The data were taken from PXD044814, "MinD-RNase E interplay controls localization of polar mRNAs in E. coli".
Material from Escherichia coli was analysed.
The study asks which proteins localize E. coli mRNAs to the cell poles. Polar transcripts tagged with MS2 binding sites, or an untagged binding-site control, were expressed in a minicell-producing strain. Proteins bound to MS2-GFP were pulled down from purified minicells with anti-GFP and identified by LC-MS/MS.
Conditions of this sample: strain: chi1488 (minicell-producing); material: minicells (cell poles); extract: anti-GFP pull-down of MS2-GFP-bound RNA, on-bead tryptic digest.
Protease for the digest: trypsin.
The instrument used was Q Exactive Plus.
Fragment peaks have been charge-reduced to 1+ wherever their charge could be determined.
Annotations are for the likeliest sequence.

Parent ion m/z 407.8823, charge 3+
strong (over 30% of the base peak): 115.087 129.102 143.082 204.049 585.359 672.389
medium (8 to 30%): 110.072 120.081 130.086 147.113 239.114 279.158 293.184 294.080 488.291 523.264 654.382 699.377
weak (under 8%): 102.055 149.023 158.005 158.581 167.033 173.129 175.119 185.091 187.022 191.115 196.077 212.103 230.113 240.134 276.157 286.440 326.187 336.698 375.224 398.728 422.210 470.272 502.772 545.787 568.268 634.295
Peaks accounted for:
110.072 → immonium H
129.102 → y1-H2O
130.086 → y1-NH3
147.113 → y1
239.114 → b2
470.272 → y4-H2O
523.264 → b5
699.377 → y6
Best match: THGLNPNNLNK
Estimated confidence: probable
Other candidates: nothing close
PTMs: none | Calculated mass: 1220.6262 Da | Precursor error: -0.9 ppm | Bond coverage: 3 of 10 | Measured neutral mass: 1220.625 Da